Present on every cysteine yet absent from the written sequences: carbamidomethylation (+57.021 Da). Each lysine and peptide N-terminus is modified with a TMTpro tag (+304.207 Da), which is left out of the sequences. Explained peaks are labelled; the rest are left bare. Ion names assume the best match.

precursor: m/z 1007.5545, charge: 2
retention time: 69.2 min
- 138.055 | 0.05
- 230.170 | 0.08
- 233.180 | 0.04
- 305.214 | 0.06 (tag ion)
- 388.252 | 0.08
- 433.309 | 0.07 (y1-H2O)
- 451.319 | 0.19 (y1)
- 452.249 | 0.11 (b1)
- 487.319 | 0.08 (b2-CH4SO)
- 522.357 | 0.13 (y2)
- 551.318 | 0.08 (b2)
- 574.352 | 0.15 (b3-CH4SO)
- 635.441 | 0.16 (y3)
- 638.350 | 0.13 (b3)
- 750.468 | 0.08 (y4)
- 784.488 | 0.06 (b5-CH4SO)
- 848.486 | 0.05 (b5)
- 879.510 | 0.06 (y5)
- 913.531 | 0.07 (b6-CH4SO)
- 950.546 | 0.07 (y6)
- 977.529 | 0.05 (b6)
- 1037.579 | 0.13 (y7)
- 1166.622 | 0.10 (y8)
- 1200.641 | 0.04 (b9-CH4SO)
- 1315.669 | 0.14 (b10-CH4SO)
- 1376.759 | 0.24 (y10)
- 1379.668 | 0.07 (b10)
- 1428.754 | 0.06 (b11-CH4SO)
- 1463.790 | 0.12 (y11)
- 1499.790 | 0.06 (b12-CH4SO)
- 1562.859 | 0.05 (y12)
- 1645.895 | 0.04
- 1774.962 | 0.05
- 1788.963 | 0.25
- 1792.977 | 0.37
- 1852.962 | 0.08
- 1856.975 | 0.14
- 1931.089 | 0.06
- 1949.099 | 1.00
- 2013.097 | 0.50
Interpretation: M(+15.99)VSPIESAEDLAK (near certain)
Chemical formula: C75[13C]14H150N16[15N]4O29S
Theoretical neutral mass: 2013.0949 Da
Precursor error: -0.2 ppm
Backbone bonds with an ion: 11 of 12
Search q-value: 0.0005
Precursor neutral mass: 2013.094 Da
Residues the ladder does not order: P4-I5

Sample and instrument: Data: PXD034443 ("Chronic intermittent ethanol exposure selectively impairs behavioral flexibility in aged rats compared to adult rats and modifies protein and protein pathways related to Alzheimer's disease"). Sample species: Rattus norvegicus. Sample conditions: material: hippocampus; time: aged (70 weeks old at start); tmt mix: ethanol gavage and water gavage rats; fraction: 19. Enzymatic digestion was performed using trypsin. The measurements were made on Q Exactive HF.